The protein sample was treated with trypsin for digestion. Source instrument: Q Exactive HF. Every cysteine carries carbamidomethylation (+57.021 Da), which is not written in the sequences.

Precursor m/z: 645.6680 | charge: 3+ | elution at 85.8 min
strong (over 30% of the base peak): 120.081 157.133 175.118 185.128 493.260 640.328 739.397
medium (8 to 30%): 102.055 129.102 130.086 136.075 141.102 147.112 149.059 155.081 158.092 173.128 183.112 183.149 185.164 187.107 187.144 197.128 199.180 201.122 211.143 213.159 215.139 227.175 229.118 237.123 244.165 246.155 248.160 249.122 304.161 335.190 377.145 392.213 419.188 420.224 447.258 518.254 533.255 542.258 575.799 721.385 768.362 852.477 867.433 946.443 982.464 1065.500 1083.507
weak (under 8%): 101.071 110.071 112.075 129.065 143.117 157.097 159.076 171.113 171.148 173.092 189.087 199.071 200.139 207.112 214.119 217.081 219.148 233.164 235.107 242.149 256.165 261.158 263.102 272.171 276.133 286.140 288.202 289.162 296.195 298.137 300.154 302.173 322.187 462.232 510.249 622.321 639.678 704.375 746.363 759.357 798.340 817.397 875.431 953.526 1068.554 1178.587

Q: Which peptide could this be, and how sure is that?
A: ALALHM[+15.9949]DVDTLVFTGSTK
How sure: strong, 95%

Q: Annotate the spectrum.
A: 640.328 [y6] | 120.081 [imm. F] | 739.397 [y7] | 157.133 [a2] | 493.260 [y5] | 185.128 [b2] | 1065.500 [b10-H2O] | 129.102 [y1-H2O] | 185.164 [internal-LV-CO] | 392.213 [y4] | 1083.507 [b10] | 187.144 [internal-TL-CO] | 982.464 [b9] | 852.477 [y8] | 213.159 [internal-LV] | 248.160 [y2] | 542.258 [b10++] | 215.139 [internal-TL] | 130.086 [y1-NH3] | 147.112 [y1] | 249.122 [internal-FT] | 533.255 [b10-H2O++] | 197.128 [internal-TL-H2O] | 768.362 [b7] | 867.433 [b8] | 335.190 [y3] | 575.799 [y11-NH3++] | 721.385 [y7-H2O] | 159.076 [internal-TG] | 953.526 [y9] | 1068.554 [y10] | 217.081 [internal-DT] | 110.071 [imm. H] | 322.187 [internal-ALH] | 256.165 [b3] | 622.321 [y6-H2O] | 199.071 [internal-DT-H2O] | 1178.587 [b11-H2O] | 189.087 [internal-ST]

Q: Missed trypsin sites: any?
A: No missed cleavages.

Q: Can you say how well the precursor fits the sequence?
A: m/z (calc) = 645.6679; error = +0.1 ppm.